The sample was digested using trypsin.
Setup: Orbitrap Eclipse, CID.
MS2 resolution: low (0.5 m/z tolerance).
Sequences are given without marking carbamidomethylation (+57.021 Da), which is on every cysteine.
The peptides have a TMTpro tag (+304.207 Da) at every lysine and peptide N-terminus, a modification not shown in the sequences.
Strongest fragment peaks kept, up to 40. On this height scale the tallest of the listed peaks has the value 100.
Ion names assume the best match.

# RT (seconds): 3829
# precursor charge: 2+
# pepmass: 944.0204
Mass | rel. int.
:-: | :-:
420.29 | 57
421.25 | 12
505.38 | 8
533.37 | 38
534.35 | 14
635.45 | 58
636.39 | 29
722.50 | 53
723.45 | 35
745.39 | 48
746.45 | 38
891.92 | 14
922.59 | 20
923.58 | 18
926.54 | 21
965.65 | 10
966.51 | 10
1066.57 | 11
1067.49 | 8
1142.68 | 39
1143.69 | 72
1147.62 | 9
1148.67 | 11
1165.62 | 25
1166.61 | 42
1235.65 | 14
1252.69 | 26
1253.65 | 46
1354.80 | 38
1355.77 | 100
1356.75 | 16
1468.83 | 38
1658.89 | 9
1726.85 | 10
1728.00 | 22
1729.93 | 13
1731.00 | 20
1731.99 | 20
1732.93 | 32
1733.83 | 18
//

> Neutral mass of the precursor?
(m/z − 1.00728) × 2 = 1886.026 Da.

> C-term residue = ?
The residue is lysine (K).

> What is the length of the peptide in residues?
12 residues.

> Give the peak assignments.
635.45	y(3)+
420.29	b(1)+
722.50	y(4)+
745.39	b(4)+
1142.68	y(8)+
533.37	b(2)+
1354.80	y(10)+
636.39	y(3)+ iso1
1252.69	b(9)+
1165.62	b(8)+
922.59	y(6)+
534.35	b(2)+ iso1
421.25	b(1)+ iso1
1066.57	b(7)+
1148.67	b(8)-NH3+
965.65	b(6)+
1147.62	b(8)-H2O+
1067.49	b(7)+ iso1
505.38	a(2)+

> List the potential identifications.
DIPDGYTVSPSK
P(correct): 99%

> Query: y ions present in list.
y3, y4, y6, y8 and y10.

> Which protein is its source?
ATP-dependent zinc metalloprotease FtsH (ftsH, A0A291QCN8), residues 93 to 104.

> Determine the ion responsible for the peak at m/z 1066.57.
Assignment for m/z 1066.57: b(7)+, i.e. the first 7 residues (DIPDGYT), charge 1+.